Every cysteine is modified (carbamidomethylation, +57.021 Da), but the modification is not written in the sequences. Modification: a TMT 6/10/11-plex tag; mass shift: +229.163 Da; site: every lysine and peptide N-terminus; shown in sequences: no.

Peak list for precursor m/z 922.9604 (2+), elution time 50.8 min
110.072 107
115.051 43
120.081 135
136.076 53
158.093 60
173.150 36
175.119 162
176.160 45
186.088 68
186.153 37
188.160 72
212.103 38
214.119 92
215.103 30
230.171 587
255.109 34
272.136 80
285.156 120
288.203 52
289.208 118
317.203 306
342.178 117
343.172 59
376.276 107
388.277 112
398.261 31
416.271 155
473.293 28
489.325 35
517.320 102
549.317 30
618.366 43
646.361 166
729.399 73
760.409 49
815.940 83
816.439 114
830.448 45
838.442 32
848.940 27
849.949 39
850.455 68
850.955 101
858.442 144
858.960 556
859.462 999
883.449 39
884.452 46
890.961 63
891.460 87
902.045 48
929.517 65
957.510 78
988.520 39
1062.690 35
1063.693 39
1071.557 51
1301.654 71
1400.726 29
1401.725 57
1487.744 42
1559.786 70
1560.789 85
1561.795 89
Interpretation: SVTEM[+15.9949]EVM[+15.9949]QFLNR, probability 0.99
Modified residues: oxidation on M5 and oxidation on M8 | Elemental formula: C75[13C]4H130N19[15N]O26S2 | Source protein: Telomerase protein component 1 (Tep1, P97499) | Location: 1012-1024 | Residues the ladder does not order: M5-Q9, F10-N12
Marked peaks:
120.081: immonium F
158.093: y1-NH3
175.119: y1
230.171: tag ion
272.136: y2-NH3
289.208: a1
317.203: b1
388.277: a2
398.261: b2-H2O
416.271: b2
489.325: a3
517.320: b3
549.317: y4
618.366: a4
646.361: b4
729.399: b5-CH4SO
760.409: y6-CH4SO
858.442: b6-CH4SO
890.961: p-CH4SO 2+
891.460: p-CH4SO 2+ iso1
957.510: b7-CH4SO
988.520: y8-CH4SO

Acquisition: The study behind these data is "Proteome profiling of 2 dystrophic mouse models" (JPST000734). Sample origin: Mus musculus. Experimental condition: strain: C57BL/6 background; material: tibialis anterior muscle; health: mixed: healthy and Duchenne muscular dystrophy models; multiplexed genotypes: wild type, mdx, mdx52 (3 mice each); fraction: IEF fraction 49. Digestion: trypsin. Mass spectrometer: Q Exactive. Fragmentation method: HCD.